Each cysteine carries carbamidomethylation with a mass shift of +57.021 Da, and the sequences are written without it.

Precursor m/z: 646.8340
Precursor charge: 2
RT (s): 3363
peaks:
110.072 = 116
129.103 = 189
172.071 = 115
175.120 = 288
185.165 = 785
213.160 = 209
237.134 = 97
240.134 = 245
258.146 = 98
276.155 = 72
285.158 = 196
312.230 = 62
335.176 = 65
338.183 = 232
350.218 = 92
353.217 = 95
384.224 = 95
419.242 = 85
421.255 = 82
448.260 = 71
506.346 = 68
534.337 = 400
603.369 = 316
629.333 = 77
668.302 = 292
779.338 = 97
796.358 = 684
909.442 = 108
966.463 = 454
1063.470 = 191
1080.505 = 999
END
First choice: VINGIQNSEYR, near certain, 99%
Chemical formula: C55H89N17O19 | Explained intensity: 65% | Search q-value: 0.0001 | Precursor neutral mass: 1291.653 Da | Residues whose order the peaks leave open: V1-I2, N7-E9
Annotated peaks: internal-NG at 172.071, y1 at 175.120, a2 at 185.165, b2 at 213.160, y2 at 338.183, b4 at 384.224, y5 at 668.302, y6-NH3 at 779.338, y6 at 796.358, y7 at 909.442, y8 at 966.463, y9-NH3 at 1063.470, y9 at 1080.505

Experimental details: The proteins underwent trypsin digestion. These spectra were measured on Q Exactive.